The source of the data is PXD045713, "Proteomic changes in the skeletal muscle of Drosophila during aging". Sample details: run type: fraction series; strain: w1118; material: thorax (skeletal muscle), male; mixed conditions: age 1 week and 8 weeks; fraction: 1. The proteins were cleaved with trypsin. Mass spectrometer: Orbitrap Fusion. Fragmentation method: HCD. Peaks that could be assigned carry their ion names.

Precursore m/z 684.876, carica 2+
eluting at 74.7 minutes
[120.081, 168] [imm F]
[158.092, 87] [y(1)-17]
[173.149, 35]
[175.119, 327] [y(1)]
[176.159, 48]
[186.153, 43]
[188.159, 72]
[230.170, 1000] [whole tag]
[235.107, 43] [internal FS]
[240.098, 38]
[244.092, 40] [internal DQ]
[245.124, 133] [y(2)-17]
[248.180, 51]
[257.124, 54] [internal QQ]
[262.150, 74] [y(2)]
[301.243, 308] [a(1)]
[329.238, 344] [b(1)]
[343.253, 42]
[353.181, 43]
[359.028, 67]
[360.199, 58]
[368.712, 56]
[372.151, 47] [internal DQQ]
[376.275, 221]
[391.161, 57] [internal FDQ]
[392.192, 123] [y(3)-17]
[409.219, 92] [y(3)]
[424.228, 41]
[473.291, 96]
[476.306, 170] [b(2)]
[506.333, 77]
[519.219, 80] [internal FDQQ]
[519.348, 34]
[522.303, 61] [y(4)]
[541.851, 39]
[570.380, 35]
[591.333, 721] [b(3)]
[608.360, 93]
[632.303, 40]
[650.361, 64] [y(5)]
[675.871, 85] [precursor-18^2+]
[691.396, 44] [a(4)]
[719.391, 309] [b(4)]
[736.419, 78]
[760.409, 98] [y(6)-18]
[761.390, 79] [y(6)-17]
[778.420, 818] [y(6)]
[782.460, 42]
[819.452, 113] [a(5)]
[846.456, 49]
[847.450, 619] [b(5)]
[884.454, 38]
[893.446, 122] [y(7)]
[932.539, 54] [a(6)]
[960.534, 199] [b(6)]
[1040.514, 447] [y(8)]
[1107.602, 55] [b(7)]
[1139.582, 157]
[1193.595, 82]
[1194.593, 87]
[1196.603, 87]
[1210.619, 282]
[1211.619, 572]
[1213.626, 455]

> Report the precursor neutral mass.
1367.737 Da = 2 × (m/z − 1.00728).

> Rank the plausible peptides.
[+229.1629]-VFDQQIFSR - very high

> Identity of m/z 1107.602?
Peak at m/z 1107.602, assigned b(7): the first 7 residues (VFDQQIF), charge 1+.

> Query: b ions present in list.
b1, b2, b3, b4, b5, b6 and b7.

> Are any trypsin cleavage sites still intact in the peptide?
Zero.

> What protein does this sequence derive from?
Wiskott-Aldrich syndrome protein family member (SCAR, F2FB81), residues 108 to 116; number of other genes with the same peptide: 1.